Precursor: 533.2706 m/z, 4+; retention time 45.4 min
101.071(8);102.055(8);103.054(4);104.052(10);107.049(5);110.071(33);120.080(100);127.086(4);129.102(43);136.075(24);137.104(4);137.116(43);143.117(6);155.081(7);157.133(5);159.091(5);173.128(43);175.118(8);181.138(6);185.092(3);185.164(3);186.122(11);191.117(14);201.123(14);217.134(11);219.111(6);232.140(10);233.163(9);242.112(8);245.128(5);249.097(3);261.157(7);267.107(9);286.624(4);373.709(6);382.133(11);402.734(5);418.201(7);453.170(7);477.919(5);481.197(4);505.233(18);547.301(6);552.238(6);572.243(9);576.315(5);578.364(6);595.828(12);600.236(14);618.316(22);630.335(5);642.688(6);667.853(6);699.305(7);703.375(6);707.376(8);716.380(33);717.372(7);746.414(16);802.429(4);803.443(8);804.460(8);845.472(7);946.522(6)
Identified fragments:
ion	m/z
immonium E	102.055
immonium H	110.071
immonium F	120.080
internal PG-CO	127.086
internal PG	155.081
internal TV-CO	173.128
y1	175.118
internal SP	185.092
a2	191.117
internal TV	201.123
internal PF-CO	217.134
b2	219.111
y2	232.140
internal PGS	242.112
internal PF	245.128
internal EH-H2O	249.097
internal EH	267.107
y7²⁺	373.709
internal DEH	382.133
y4	418.201
internal ADEH	453.170
y14³⁺	477.919
y5	505.233
y10²⁺	547.301
a5	572.243
y11²⁺	595.828
b5	600.236
y6	618.316
y12-H2O²⁺	630.335
y13²⁺	667.853
b6	699.305
y14-H2O²⁺	707.376
y14²⁺	716.380
y7	746.414
y8	845.472
y9	946.522
Proposed sequence: FADEHVPGSPFTVKISGEGR
Confidence: near certain
Elemental formula: C95H144N26O30
Error: -0.4 ppm
Explained intensity: 65%
Taxon: Homo sapiens
Stretches of unproven order: F1-A2, D3-H5, G8-S9, G17-E18

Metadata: Source species: Homo sapiens. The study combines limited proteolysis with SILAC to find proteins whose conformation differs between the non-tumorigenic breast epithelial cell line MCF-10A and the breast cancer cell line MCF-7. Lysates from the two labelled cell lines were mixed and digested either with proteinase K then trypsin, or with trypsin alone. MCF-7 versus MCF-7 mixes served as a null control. Experimental condition: material: cell lysate; method: SILAC, Q Exactive; silac pair: MCF-10A vs MCF-7. Protease: trypsin. The method of fragmentation was HCD.